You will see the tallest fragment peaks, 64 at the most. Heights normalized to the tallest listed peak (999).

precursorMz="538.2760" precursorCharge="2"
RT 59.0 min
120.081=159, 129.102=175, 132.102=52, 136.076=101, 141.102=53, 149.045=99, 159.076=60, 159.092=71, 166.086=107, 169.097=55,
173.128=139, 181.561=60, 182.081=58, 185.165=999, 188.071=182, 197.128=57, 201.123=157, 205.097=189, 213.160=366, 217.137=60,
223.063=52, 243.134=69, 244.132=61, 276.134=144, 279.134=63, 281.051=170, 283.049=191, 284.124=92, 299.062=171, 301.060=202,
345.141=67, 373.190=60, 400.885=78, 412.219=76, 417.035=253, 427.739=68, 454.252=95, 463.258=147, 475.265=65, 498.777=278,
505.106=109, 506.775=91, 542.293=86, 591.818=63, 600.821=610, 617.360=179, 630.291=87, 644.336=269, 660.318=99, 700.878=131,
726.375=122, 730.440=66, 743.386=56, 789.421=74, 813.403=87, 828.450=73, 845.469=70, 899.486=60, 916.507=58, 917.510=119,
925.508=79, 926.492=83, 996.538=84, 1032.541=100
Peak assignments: y1+ = 132.10, b3+ = 373.19, b5+ = 630.29, b6+ = 743.39, y7-H2O+ = 813.40, y8-H2O+ = 926.49, a2+ = 217.14
Assignment: MIQEQISNL (low, 60%)
Observed mass: 1074.537 Da

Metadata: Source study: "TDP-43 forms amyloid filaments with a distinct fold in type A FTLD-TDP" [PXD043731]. Sample organism: Homo sapiens. Proteolytic enzyme: chymotrypsin. Setup: Orbitrap Eclipse, HCD.